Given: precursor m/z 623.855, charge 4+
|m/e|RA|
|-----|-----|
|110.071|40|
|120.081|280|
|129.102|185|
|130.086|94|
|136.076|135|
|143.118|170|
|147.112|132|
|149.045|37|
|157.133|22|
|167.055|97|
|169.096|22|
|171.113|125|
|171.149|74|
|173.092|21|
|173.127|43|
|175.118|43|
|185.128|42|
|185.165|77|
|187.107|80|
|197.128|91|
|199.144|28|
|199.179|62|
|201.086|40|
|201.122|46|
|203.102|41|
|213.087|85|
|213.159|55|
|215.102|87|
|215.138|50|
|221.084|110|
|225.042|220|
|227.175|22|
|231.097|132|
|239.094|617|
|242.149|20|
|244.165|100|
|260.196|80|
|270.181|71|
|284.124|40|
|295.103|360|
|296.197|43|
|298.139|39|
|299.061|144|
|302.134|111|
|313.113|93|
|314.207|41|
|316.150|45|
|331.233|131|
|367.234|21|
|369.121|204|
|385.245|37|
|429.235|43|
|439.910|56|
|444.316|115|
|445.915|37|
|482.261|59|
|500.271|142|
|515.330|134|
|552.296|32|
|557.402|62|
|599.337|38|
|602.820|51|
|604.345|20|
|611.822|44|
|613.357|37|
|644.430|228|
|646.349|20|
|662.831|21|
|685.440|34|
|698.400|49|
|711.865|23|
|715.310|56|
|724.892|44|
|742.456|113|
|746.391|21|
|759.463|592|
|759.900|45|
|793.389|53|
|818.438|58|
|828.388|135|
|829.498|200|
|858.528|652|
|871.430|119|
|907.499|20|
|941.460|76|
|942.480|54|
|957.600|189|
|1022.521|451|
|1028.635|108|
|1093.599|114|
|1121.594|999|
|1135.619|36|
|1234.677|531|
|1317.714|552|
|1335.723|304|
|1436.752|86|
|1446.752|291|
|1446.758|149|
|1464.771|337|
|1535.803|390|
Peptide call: [Carbamidomethyl]-TKVHAELADVLTEAVVDSILAIK
Estimated probability: 40%
Next best: TKVH[Carbamidomethyl]AELADVLTEAVVDSILAIK [20%]; TK[Carbamidomethyl]VHAELADVLTEAVVDSILAIK [5%]
Observed mass: 2491.391 Da
Annotation, assuming the first: 110.07 = immonium H, 129.10 = y1-H2O, 130.09 = y1-NH3, 143.12 = internal AV-CO, 147.11 = y1, 157.13 = internal LA-CO, 171.11 = internal AV, 171.15 = internal VV-CO, 173.09 = internal AE-CO, 173.13 = internal SI-CO, 185.13 = internal LA, 185.17 = internal VL-CO, 187.11 = internal DV-CO, 197.13 = internal LT-H2O, 199.14 = internal VV, 199.18 = internal IL-CO, 201.09 = internal AE, 201.12 = internal SI, 203.10 = internal TE-CO, 213.09 = internal TE-H2O, 213.16 = internal VL, 215.10 = internal DV, 215.14 = internal LT, 227.18 = internal IL, 231.10 = internal TE, 260.20 = y2, 270.18 = internal AVV, 284.12 = internal TEA-H2O, 298.14 = internal DSI-H2O, 302.13 = internal TEA, 314.21 = y3-NH3, 316.15 = internal DSI, 331.23 = y3, 385.25 = internal SILA, 429.24 = internal DVLT, 444.32 = y4, 445.92 = b12³⁺, 552.30 = b10-H2O²⁺, 557.40 = y5, 644.43 = y6, 759.46 = y7, 759.90 = b14-NH3²⁺, 858.53 = y8, 907.50 = b8, 957.60 = y9, 1022.52 = b9, 1028.64 = y10, 1093.60 = a10, 1121.59 = b10, 1234.68 = b11, 1317.71 = b12-H2O, 1335.72 = b12, 1446.76 = b13-H2O, 1464.77 = b13, 1535.80 = b14

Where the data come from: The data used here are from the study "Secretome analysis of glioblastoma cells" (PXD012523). The sample derives from Homo sapiens. The study asks which proteins glioblastoma cells secrete under hypoxia in a PERK-dependent way. Conditioned serum-free media from LN308 cells were collected after 72 h under hypoxia or normoxia, with or without the PERK inhibitor GSK2606414, and analysed by label-free shotgun proteomics. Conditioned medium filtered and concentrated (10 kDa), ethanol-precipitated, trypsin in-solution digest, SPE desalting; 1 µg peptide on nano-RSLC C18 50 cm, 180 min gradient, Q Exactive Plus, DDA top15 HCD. Peptides were produced with trypsin as the protease.